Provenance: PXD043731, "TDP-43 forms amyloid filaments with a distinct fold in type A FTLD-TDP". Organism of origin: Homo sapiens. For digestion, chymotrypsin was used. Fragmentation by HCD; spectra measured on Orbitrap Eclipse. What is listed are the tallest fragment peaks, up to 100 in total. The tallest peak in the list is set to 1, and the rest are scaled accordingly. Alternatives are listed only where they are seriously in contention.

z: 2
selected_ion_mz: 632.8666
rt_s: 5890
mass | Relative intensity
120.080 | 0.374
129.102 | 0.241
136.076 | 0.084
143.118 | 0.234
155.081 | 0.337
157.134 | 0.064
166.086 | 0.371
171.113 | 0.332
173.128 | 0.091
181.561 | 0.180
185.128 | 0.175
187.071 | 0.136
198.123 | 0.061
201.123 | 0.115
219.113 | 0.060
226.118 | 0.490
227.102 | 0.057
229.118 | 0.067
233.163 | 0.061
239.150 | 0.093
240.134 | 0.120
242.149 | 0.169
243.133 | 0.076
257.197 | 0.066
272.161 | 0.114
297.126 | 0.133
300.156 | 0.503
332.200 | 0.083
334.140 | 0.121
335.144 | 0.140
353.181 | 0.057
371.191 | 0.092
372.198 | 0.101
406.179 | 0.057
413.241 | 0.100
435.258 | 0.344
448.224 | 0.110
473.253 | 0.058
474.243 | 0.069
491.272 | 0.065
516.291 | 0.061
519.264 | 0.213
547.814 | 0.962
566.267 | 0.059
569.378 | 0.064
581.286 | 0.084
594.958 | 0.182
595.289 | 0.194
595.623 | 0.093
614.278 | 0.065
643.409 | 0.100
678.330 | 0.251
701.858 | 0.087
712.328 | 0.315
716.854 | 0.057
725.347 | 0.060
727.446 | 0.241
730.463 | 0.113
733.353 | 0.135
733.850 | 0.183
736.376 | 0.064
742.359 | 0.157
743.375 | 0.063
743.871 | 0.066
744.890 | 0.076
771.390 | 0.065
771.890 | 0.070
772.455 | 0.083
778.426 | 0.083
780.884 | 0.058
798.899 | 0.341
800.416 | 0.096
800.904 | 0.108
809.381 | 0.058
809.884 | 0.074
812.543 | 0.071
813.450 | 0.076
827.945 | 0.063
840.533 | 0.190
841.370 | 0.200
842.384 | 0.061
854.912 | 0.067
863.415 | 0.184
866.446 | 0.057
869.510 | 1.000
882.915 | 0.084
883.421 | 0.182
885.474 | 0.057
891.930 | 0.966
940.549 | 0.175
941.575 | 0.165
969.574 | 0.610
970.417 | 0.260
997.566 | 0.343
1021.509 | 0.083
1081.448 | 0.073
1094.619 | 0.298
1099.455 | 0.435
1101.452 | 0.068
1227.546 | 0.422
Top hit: AVPGAPELLERL
Assignment confidence: 0.99
Runners-up: n/a
Molecular formula: C57H97N15O17
Theoretical neutral mass: 1263.7187 Da
Precursor error: -0.0 ppm
Intensity explained: 25%
Bond coverage: 6 of 11
Termini: one end was not made by the enzyme
Residues whose order the peaks leave open: A1-V2, L8-L12
Matched peaks:
mz,ion
869.51,y7
547.81,y10^2
226.12,internal-PGA
435.26,y7^2
997.57,y9
171.11,b2
1094.62,y10
143.12,a2
940.55,y8
643.41,y5
772.46,y6